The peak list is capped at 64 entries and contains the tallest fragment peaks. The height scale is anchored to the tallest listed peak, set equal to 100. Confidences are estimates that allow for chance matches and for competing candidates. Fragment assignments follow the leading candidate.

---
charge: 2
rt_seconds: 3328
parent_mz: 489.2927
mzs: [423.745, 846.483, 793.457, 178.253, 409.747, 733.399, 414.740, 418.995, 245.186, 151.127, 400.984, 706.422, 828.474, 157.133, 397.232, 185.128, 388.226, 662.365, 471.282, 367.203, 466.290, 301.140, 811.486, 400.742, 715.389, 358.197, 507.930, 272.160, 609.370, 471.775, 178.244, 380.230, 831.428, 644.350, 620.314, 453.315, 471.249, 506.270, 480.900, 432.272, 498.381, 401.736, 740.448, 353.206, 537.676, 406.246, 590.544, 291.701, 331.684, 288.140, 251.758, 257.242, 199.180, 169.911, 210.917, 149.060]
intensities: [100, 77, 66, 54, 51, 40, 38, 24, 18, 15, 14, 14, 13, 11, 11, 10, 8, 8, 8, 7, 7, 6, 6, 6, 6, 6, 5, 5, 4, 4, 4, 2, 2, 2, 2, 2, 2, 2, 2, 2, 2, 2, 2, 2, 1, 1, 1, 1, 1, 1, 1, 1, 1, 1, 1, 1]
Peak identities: [(423.745, "b8^2+"), (846.483, "b8"), (793.457, "y7"), (733.399, "b7"), (414.740, "b8-H2O^2+"), (245.186, "y2"), (706.422, "y6"), (828.474, "b8-H2O"), (157.133, "a2"), (397.232, "y7^2+"), (185.128, "b2"), (388.226, "y7-H2O^2+"), (367.203, "b7^2+"), (715.389, "b7-H2O"), (358.197, "b7-H2O^2+"), (272.160, "b3"), (609.370, "y5"), (620.314, "b6"), (506.270, "b5")]
Plausible peptides:
1) ALSPHNILL (confident)
Modifications: none; Elemental formula: C45H76N12O12; Monoisotopic mass: 976.5706 Da; Mass error: +0.3 ppm; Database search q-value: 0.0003; From protein: TBC domain-containing protein kinase-like protein (TBCK, Q8TEA7)

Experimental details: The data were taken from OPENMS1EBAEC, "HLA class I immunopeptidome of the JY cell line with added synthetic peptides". Organism(s): Homo sapiens. Recorded for this sample: strain: JY cell line. Take into account that no protease digestion was applied to these peptides. Tandem mass spectra were obtained by CID.